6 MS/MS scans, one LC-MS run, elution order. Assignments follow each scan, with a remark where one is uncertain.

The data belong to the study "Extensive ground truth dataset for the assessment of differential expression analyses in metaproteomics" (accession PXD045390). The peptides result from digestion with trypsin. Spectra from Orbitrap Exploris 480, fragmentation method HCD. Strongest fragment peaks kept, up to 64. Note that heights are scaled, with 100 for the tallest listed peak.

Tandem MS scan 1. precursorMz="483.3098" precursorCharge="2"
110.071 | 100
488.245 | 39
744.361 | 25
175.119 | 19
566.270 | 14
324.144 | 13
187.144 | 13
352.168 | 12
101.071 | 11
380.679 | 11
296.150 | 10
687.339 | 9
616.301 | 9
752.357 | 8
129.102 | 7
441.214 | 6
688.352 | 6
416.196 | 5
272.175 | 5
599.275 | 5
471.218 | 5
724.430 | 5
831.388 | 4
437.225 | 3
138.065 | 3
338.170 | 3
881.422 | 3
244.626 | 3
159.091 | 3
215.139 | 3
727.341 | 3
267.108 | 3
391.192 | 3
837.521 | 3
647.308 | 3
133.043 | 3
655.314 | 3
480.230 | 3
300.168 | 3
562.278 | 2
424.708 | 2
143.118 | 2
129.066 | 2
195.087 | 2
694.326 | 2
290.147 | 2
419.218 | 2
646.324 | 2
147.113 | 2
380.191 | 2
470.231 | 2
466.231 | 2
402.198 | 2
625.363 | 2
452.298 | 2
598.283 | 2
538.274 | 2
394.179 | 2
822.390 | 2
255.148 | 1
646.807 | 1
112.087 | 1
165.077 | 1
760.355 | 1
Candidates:
* KLVLEHVK	0.95
What each peak is: 110.071: immonium H, 129.102: y1-18, 147.113: y1, 380.191: internal LEH, 625.363: y5, 724.430: y6, 837.521: y7
Apparently also in the isolation window: HWIEHGAQPTDR (3+, m/z 482.90): 175.119: y1, 290.147: y2, 324.144: b2, 391.192: y3, 488.245: y4, 566.270: b4, 616.301: y5, 687.339: y6, 744.361: y7, 760.355: b6, 831.388: b7, 881.422: y8

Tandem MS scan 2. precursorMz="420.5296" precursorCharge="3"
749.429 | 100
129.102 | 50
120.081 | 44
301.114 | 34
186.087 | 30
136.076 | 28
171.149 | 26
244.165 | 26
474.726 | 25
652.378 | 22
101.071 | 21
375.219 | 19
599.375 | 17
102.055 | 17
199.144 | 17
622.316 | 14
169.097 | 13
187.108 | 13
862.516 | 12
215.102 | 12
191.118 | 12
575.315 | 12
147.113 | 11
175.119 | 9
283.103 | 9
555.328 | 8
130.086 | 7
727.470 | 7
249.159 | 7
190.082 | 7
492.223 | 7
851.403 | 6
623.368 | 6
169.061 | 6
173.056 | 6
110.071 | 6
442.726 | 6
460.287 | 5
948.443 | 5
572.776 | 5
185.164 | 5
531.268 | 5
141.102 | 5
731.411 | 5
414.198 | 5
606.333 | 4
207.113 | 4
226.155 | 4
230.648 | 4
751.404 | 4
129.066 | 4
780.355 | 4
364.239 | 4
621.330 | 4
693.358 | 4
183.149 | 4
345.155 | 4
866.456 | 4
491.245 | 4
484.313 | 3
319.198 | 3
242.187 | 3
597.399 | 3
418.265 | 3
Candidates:
* M[+15.9949]FNFEDANKK	0.90
What each peak is: 102.055: immonium E, 120.081: immonium F, 129.102: y1-18, 130.086: y1-17, 147.113: y1, 230.648: y4^2, 345.155: b3-64, 460.287: y4, 474.726: y8-17^2, 492.223: b4-64, 575.315: y5, 948.443: y8-17
Apparently also in the isolation window: VDGQLPPHVTAK (3+, m/z 421.23): 215.102: b2, 319.198: y3, 418.265: y4, 555.328: y5, 652.378: y6, 749.429: y7, 862.516: y8

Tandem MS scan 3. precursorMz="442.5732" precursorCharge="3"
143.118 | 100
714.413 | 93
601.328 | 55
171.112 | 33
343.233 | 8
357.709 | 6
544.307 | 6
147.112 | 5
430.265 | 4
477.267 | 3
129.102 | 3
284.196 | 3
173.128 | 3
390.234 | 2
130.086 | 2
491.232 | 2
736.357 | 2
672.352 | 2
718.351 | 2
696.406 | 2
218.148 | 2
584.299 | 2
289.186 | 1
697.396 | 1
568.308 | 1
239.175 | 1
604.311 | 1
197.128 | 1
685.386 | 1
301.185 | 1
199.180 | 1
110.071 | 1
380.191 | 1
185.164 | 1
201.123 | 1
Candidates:
* ELHELNLSTAAK	0.90
What each peak is: 110.071: immonium H, 129.102: y1-18, 130.086: y1-17, 147.112: y1, 201.123: y2-17, 218.148: y2, 289.186: y3, 380.191: b3, 390.234: y4, 477.267: y5, 604.311: b5-18, 718.351: b6-18, 736.357: b6
Apparently also in the isolation window: GILGNSPVK (2+, m/z 442.76): 171.112: b2, 284.196: b3, 343.233: y3, 430.265: y4, 544.307: y5, 601.328: y6, 714.413: y7

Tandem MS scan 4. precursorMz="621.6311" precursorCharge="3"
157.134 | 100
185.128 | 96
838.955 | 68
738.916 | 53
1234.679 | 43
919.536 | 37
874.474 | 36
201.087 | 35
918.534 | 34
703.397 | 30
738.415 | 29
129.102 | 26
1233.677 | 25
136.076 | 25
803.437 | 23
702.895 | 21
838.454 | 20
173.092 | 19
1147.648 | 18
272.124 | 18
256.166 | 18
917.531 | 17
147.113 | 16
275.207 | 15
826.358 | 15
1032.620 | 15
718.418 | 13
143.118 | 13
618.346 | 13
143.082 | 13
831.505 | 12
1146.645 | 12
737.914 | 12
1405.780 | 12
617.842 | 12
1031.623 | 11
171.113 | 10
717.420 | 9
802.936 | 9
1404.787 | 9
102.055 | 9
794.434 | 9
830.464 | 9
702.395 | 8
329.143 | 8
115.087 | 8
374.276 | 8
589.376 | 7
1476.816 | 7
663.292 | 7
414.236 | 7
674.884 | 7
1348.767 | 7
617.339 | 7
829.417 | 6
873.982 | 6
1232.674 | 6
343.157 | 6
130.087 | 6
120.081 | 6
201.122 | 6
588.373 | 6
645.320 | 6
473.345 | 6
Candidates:
* VAEAYLNYLYSDEGQK	0.90
What each peak is: 102.055: immonium E, 129.102: y1-18, 130.087: y1-17, 136.076: immonium Y, 143.118: a2, 147.113: y1, 171.113: b2, 663.292: y6, 826.358: y7

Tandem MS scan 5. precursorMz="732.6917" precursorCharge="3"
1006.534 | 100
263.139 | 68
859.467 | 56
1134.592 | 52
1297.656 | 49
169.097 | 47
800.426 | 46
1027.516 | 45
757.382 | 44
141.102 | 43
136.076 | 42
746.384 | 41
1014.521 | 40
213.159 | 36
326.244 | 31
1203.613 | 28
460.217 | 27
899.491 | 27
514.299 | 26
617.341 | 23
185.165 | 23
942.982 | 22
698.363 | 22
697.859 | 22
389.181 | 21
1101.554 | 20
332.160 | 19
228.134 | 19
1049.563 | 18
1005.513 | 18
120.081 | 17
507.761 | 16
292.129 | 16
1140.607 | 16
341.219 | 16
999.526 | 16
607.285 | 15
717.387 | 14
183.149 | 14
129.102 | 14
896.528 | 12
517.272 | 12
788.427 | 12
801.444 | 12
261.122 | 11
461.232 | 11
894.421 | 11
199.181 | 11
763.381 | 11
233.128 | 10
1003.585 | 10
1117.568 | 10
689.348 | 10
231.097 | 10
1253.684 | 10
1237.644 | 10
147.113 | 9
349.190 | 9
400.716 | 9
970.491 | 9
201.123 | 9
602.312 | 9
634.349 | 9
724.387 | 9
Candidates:
* SMM[+15.9949]TTDLVTVSPEATVAEAAR	0.60
* SM[+15.9949]MTTDLVTVSPEATVAEAAR	0.30
The peaks do not settle the modification site.
What each peak is (best match): 507.761: y10^2, 517.272: y5, 717.387: y7, 788.427: y8, 1014.521: y10, 1101.554: y11
Apparently also in the isolation window: VILIGNVGADPEIR (2+, m/z 733.42): 213.159: b2, 326.244: b3, 514.299: y4, 757.382: y7, 970.491: y9, 1027.516: y10, 1253.684: y12

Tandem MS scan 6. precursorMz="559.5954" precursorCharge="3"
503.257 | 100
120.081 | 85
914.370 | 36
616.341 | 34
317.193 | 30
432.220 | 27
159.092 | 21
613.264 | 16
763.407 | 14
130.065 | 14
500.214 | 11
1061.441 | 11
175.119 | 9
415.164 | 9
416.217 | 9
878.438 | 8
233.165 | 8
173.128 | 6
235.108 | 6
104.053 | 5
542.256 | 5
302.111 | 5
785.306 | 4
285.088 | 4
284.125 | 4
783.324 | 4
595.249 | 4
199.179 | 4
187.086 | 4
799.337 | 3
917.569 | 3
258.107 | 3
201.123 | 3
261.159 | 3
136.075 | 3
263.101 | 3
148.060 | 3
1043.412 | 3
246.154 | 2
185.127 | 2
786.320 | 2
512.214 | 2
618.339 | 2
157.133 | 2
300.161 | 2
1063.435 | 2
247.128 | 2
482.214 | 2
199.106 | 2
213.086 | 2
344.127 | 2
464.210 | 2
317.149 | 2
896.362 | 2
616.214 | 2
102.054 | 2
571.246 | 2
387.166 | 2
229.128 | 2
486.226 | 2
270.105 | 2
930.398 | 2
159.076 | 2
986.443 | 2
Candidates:
* MPDAPTWDFIADAAR	0.98
What each peak is: 104.053: immonium M, 120.081: immonium F, 157.133: internal IA-28, 159.092: immonium W, 175.119: y1, 185.127: internal IA, 199.106: internal PT, 213.086: internal PD, 229.128: y2-17, 233.165: internal FI-28, 235.108: internal DF-28, 246.154: y2, 258.107: internal ADA, 261.159: internal FI, 263.101: internal DF, 284.125: internal PDA, 300.161: y6-17^2, 302.111: internal WD, 317.193: y3, 344.127: b3, 387.166: a4, 415.164: b4, 432.220: y4, 486.226: y5-17, 500.214: internal PTWD, 503.257: y5, 512.214: b5, 595.249: b6-18, 613.264: b6, 616.341: y6, 763.407: y7, 799.337: b7, 878.438: y8, 896.362: b8-18, 914.370: b8, 1061.441: b9